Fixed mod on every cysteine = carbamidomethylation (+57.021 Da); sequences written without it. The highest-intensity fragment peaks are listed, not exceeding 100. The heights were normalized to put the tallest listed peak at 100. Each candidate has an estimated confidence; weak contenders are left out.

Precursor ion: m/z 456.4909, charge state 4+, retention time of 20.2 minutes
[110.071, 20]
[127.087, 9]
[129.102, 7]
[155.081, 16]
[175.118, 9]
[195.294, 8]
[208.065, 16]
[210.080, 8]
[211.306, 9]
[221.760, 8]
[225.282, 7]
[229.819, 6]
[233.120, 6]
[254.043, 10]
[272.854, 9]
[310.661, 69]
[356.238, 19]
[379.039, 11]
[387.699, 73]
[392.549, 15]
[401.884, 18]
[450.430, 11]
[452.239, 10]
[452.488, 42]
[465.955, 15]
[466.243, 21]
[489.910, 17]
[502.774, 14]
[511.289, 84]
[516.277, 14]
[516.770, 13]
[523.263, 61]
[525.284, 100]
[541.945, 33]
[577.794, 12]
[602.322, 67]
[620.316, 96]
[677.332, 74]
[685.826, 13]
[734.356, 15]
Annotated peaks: y1+ +R 175.118, y4+ +SFG 466.243, y5+ +G 523.263, y6+ +P 620.316, y6++ 310.661, y7+ +G 677.332, y8++ +P 387.699, y11++ +SRH 577.794, y13++ +SE 685.826, y14++ +P 734.356, y14+++ 489.910, b3+ +RAK 356.238, b9++ 525.284, b11++ +PG 602.322, b11+++ 401.884, b9-H2O++ 516.277, b9-NH3++ 516.770, p-NH3++++ 452.239, int. PG-CO 127.087, int. PG 155.081, Imm-H 110.071
Best match: RAKPSESRHPGPGSFGR
Assignment confidence: high, 99%
Monoisotopic mass: 1821.9347 Da | Backbone bonds with an ion: 9 of 16 | From protein: Ephrin-B3 (EFNB3, Q15768) | Protein positions: 255-271 | Neutral mass: 1821.934 Da | Order not fixed by the main ion series: R1-K3, S5-E6, S7-H9, S14-G16

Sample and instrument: Taxon: Homo sapiens. Proteolysis: trypsin. Precursor fragmentation: HCD.